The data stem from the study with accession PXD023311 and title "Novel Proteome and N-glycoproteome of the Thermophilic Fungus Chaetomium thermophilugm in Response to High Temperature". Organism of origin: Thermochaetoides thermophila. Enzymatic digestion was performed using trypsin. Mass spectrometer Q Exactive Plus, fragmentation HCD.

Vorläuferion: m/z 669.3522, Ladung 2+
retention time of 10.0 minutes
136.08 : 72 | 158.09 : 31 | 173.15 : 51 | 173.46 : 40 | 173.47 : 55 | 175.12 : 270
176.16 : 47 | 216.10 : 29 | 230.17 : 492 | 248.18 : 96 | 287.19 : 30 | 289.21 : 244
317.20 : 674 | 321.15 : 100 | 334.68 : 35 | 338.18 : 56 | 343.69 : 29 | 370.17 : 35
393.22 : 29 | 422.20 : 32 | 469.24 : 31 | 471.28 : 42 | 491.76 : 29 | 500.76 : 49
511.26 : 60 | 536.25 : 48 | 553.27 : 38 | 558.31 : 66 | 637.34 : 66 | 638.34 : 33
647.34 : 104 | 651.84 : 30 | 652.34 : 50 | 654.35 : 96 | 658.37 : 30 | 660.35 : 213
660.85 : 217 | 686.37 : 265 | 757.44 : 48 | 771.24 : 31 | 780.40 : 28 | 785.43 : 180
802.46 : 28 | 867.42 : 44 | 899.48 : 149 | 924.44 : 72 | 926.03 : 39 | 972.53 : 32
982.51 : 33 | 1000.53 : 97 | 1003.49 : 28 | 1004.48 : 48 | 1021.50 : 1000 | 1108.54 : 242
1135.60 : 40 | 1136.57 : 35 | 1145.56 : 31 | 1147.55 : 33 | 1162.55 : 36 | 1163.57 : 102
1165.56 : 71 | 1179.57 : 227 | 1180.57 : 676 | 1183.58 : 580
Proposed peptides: {"(+229.16)-SPGSQVNTYR": 0.99}
Formula: C54[13C]4H93N16[15N]O19 | Neutral mass: 1336.690 Da
Assignments:
136.08 → imm(Y)
158.09 → y1-NH3+
175.12 → y1+
216.10 → internal SQ
230.17 → intact tag
289.21 → a1+
317.20 → b1+
321.15 → y2-NH3+
338.18 → y2+
370.17 → internal PGSQ
422.20 → y3-NH3+
469.24 → internal PGSQV
471.28 → b3+
511.26 → y9++
536.25 → y4-NH3+
553.27 → y4+
558.31 → b4+
652.34 → y5+
658.37 → a5+
660.35 → p-H2O++
660.85 → p-H2O++ iso1
686.37 → b5+
757.44 → a6+
780.40 → y6+
785.43 → b6+
867.42 → y7+
899.48 → b7+
924.44 → y8+
972.53 → a8+
982.51 → b8-H2O+
1000.53 → b8+
1003.49 → y9-H2O+
1004.48 → y9-NH3+
1021.50 → y9+